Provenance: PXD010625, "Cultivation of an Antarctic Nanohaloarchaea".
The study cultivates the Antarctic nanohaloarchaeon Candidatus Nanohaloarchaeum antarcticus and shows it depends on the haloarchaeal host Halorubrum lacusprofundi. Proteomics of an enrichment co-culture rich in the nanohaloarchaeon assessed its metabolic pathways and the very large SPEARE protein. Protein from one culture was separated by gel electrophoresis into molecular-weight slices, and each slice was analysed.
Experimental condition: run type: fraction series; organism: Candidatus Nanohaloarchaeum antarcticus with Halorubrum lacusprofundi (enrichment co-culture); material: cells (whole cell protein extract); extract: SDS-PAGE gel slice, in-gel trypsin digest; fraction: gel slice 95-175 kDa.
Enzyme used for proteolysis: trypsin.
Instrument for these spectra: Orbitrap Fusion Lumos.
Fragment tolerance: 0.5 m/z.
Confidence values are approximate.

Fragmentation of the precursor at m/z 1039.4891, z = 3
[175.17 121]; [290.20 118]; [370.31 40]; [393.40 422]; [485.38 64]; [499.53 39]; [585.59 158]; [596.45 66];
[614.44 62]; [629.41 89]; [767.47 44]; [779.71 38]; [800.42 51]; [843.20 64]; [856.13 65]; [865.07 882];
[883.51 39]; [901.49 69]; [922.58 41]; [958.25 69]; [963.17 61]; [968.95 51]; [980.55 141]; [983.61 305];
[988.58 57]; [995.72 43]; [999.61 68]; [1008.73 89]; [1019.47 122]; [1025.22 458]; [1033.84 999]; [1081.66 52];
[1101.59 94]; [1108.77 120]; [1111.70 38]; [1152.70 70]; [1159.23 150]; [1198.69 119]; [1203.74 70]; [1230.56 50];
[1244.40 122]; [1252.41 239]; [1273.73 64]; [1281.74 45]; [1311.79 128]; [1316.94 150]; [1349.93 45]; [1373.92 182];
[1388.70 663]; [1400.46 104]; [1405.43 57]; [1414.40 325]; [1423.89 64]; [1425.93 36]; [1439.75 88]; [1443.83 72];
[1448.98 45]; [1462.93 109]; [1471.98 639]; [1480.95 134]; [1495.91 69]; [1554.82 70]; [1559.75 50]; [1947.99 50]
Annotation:
- y1 +R, 175.17
- y2 +D, 290.20
- y5 +PIE, 629.41
- y6^2 +R, 393.40
- y8^2 +PD, 499.53
- y10^2 +AT, 585.59
- y14^2, 779.71
- y16^2 +GN, 865.07
- y17^2 +D, 922.58
- y18^2 +A, 958.25
- y19^2 +T, 1008.73
- y21^2 +SL, 1108.77
- y22^2 +T, 1159.23
- y23^2 +W, 1252.41
- y24^2 +E, 1316.94
- y25^2 +D, 1373.92
- b3 +NVR, 370.31
- b4 +D, 485.38
- b5 +E, 614.44
- b6 +W, 800.42
- b7 +T, 901.49
- b8 +S, 988.58
- b9 +L, 1101.59
- b11 +TA, 1273.73
- b12 +D, 1388.70
- b14 +GN, 1559.75
- b18, 1947.99
- b23^2, 1244.40
- b25^2 +PI, 1349.93
- b26^2 +E, 1414.40
- b27^2 +D, 1471.98
- y8-NH3, 980.55
- y9-NH3, 1081.66
- y10-NH3, 1152.70
- y11-NH3, 1281.74
- y13-NH3, 1439.75
- y16-H2O^2, 856.13
- y19-H2O^2, 999.61
- b5-H2O, 596.45
- b26-H2O^2, 1405.43
- b27-H2O^2, 1462.93
- precursor-H2O^3, 1033.84
Putative peptide: NVRDEWTSLTADGNTASEATPDRPIEDR [99%]
Chemical formula: C128H202N40O51
Monoisotopic mass: 3115.4443 Da
Precursor mass error: +0.4 ppm
Explained intensity: 76%
Cleavages seen: 18 of 27
Stretches of unproven order: N1-R3, G13-N14, T15-E18, A19-T20, P21-D22, P24-I25